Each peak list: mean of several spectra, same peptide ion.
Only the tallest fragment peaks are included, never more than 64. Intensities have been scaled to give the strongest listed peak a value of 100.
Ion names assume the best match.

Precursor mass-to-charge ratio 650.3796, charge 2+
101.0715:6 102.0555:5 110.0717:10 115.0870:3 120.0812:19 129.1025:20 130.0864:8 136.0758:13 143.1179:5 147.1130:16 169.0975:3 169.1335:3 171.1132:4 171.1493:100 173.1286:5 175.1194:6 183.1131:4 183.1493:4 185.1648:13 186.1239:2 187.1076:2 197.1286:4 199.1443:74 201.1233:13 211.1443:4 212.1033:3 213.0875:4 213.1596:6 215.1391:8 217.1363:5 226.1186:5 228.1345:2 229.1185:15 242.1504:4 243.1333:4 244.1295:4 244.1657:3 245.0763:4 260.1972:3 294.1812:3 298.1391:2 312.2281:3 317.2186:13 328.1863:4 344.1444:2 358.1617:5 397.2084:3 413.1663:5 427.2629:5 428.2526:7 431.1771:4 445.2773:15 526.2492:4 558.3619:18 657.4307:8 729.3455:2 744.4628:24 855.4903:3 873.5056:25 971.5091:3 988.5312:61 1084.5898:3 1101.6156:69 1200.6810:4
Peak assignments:
| m/z | ion |
|---|---|
| 147.1130 | y1 |
| 260.1972 | y2 |
| 317.2186 | y3 |
| 445.2773 | y4 |
| 558.3619 | y5 |
| 657.4307 | y6 |
| 744.4628 | y7 |
| 873.5056 | y8 |
| 988.5312 | y9 |
| 1101.6156 | y10 |
| 1200.6810 | y11 |
| 199.1443 | b2 |
| 312.2281 | b3 |
| 855.4903 | b8 |
| 129.1025 | y1-H2O |
| 130.0864 | y1-NH3 |
| 427.2629 | y4-H2O |
| 428.2526 | y4-NH3 |
| 971.5091 | y9-NH3 |
| 1084.5898 | y10-NH3 |
| 171.1493 | a2 |
| 143.1179 | internal-GI-CO |
| 169.0975 | internal-SV-H2O |
| 171.1132 | internal-GI |
| 185.1648 | internal-VI-CO |
| 187.1076 | internal-SV |
| 201.1233 | internal-ID-CO |
| 213.1596 | internal-VI |
| 229.1185 | internal-ID |
| 242.1504 | internal-IQ |
| 245.0763 | internal-DE |
| 328.1863 | internal-VID |
| 358.1617 | internal-IDE |
| 431.1771 | internal-DESV |
| 101.0715 | Q immonium |
| 102.0555 | E immonium |
Match: VVIDESVIQGIK 0.99
Formula: C58H102N14O19 | Calculated monoisotopic mass: 1298.7446 Da | Bonds covered: 11 of 11 | Stretches of unproven order: none

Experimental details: The biological material was derived from Escherichia coli. Fragmentation method: HCD.